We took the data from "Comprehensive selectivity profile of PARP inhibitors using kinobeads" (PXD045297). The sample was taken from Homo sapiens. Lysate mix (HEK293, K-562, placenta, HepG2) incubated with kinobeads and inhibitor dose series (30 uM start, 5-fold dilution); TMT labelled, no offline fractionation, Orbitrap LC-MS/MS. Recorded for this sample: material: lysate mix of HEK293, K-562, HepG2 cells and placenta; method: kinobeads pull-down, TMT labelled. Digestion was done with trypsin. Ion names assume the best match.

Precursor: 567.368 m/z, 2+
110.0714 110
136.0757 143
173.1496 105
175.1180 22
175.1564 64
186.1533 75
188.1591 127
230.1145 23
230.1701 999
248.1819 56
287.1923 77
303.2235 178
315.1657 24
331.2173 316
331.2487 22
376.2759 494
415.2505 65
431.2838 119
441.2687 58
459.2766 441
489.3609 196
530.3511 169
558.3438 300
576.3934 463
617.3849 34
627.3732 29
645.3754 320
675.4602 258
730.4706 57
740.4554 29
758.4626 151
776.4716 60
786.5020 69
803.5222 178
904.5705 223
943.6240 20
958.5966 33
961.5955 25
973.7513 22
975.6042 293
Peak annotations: 376.2759 y1; 489.3609 y2; 576.3934 y3; 675.4602 y4; 803.5222 y6; 331.2173 b1; 459.2766 b3; 558.3438 b4; 645.3754 b5; 758.4626 b6; 786.5020 y6-NH3; 441.2687 b3-H2O; 627.3732 b5-H2O; 740.4554 b6-H2O; 303.2235 a1; 431.2838 a3; 530.3511 a4; 617.3849 a5; 730.4706 a6; 315.1657 internal-GAVS; 230.1701 intact tag
Putative peptide: (tmt)-TGAVSLK(tmt)
Conf.: high
Alternative assignments: n/a
Mods: a TMT 6/10/11-plex tag on the N-terminus and a TMT 6/10/11-plex tag on K7
Intensity explained: 76%
Bonds covered: 5 of 6
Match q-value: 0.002
Order not shown by the fragments: G2-A3